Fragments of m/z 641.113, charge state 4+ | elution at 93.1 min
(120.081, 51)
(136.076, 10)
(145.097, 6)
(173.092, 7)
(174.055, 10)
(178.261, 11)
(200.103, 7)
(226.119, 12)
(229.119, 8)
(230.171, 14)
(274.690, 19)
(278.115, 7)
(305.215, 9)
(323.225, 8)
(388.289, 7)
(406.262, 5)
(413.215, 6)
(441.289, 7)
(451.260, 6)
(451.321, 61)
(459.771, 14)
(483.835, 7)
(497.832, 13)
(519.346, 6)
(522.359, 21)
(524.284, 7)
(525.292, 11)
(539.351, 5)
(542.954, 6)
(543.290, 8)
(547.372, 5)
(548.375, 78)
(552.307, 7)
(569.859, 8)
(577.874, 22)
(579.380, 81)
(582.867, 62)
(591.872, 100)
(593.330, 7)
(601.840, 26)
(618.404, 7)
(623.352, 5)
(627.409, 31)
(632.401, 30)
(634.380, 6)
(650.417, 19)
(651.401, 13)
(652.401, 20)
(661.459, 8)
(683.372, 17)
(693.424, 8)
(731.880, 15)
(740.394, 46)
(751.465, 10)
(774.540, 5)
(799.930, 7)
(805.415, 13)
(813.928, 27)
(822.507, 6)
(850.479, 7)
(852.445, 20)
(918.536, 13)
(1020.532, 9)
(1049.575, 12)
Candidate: AK[+304.2071]DINQEVYNFLATAGAK[+304.2071] (0.99)
Mods: a TMTpro tag on K2 and a TMTpro tag on K18
Bond coverage: 12 of 17
Organism: Mus musculus
Assigned peaks: 120.081 F immonium | 136.076 Y immonium | 200.103 internal AGA | 305.215 whole tag | 451.321 y1 | 522.359 y2 | 552.307 b7^2 | 579.380 y3 | 593.330 b8-17^2 | 601.840 b8^2 | 623.352 y17^4 | 650.417 y4 | 683.372 b9^2 | 731.880 b10-17^2 | 740.394 b10^2 | 751.465 y5 | 805.415 b11-17^2 | 813.928 b11^2 | 822.507 y6

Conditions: Taxonomy: Mus musculus. Recorded for this sample: material: heart. The proteins had been digested by trypsin. Fragment spectra were generated by HCD and measured on Orbitrap Fusion Lumos.